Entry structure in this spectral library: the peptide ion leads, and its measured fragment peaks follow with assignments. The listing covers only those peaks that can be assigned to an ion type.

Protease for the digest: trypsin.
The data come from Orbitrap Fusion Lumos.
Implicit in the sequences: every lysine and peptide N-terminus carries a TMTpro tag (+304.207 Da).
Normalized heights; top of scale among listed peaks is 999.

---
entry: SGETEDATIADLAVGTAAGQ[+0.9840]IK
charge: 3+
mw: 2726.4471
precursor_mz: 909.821
productMz: [300.155,305.214,401.202,451.320,564.404,578.310,679.358,693.446,750.467,808.400,821.504,892.547,923.426,993.587,994.465,1032.599,1050.610,1077.500,1095.510,1149.679,1208.593,1394.659,1578.780]
relInt: [264,113,184,991,617,174,163,219,999,273,702,230,316,157,497,108,463,730,610,145,177,349,112]
assignment: ["internal-IAD","cleaved tag","internal-DATI","y1","y2","b3","b4","y3","y4","b5","y5","y6","b6","y7","b7","y8-H2O","y8","b8-H2O","b8","y9","b9","b11","b13"]
Confidence: firm, 99%

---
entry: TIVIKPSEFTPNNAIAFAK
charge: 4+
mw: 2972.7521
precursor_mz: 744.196
productMz: [120.080,212.102,305.213,326.145,397.182,406.262,451.320,519.345,522.357,582.403,618.413,669.425,674.450,738.967,740.462,812.501,853.542,854.018,863.024,968.574,1025.594,1061.114,1163.801]
relInt: [93,48,55,167,198,49,437,56,464,999,121,428,54,263,547,414,107,156,964,118,106,152,52]
assignment: ["imm. F","internal-PN","cleaved tag","internal-PNN","internal-PNNA","b1","y1","b2","y2","b5 2+","b3","y3","b7 2+","b8 2+","y4","b9 2+","y5","b10-H2O 2+","b10 2+","b12 2+","b13 2+","b14 2+","b5"]
Confidence: firm, 99%